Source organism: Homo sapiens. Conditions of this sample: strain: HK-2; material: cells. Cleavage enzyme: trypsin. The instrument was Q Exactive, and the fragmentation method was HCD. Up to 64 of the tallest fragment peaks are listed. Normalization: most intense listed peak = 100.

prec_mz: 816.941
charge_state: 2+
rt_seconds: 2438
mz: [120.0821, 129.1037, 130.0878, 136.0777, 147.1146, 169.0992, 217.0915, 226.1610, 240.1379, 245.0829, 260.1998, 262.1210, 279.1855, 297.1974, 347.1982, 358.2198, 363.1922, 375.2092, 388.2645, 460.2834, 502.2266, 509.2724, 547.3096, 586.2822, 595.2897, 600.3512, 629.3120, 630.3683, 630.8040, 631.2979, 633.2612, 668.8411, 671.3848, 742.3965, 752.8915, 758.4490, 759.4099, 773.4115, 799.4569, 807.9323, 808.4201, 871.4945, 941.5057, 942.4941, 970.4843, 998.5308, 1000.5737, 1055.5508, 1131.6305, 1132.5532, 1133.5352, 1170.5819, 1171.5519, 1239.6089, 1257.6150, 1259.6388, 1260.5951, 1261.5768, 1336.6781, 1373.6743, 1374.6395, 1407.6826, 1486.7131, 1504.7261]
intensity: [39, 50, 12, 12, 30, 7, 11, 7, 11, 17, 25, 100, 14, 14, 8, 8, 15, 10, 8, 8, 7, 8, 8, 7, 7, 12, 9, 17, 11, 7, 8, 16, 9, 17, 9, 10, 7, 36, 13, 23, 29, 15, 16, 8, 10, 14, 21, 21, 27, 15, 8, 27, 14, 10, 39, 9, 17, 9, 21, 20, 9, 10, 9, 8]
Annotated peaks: y1 at 147.1146 | y2 at 260.1998 | y11 at 1239.6089 | y12 at 1336.6781 | y12^2+ at 668.8411 | y13 at 1407.6826 | y14 at 1504.7261 | y14^2+ at 752.8915 | b2 at 226.1610 | b3 at 297.1974 | b5 at 509.2724 | b11^2+ at 595.2897 | b12 at 1260.5951 | b12^2+ at 630.8040 | b13 at 1373.6743 | b14 at 1486.7131 | y1-H2O at 129.1037 | y1-NH3 at 130.0878 | b3-H2O at 279.1855 | b11-H2O at 1171.5519 | b11-H2O^2+ at 586.2822 | precursor-H2O^2+ at 807.9323 | precursor-NH3^2+ at 808.4201 | immonium F at 120.0821
Interpretation: KPAPDETSFSEALLK (99%)
Chemical formula: C73H117N17O25 | Monoisotopic mass: 1631.8407 Da | Protein's organism: Homo sapiens | Cleavage: one end was not made by the enzyme | Order taken from the database: E6-E11